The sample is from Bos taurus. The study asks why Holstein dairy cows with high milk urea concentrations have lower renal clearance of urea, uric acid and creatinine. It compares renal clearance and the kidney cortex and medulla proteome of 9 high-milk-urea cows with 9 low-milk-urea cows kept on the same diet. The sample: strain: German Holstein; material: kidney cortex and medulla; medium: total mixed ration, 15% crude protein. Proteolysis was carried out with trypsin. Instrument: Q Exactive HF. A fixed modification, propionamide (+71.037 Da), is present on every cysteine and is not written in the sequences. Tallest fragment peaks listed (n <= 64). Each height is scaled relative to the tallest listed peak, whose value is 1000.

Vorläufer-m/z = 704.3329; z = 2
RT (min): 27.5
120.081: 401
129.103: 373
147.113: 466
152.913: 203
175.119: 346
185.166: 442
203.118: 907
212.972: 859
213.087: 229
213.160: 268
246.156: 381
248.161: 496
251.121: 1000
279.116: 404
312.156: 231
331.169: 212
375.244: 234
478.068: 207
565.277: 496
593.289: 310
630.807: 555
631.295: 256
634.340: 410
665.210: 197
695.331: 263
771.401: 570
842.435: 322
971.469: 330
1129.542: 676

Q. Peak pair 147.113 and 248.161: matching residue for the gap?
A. The gap is 101.048, which matches threonine (T), residue mass 101.048.

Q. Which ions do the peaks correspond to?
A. 120.081 = immonium F, 129.103 = y1-H2O, 147.113 = y1, 248.161 = y2, 251.121 = a2, 279.116 = b2, 565.277 = y11 2+, 634.340 = y6, 695.331 = precursor-H2O 2+, 771.401 = y7, 842.435 = y8, 971.469 = y9, 1129.542 = y11

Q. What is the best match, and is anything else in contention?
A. {"FMGTEAHGESITK": "firm"}

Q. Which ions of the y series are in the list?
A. y1, y2, y6, y7, y8, y9 and y11.

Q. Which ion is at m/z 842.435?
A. That peak, m/z 842.435, is y8: the last 8 residues (AHGESITK), charge 1+.

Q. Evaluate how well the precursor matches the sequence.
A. From the calculated m/z, 704.3323, an error of +0.9 ppm follows.

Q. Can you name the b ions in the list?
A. b2.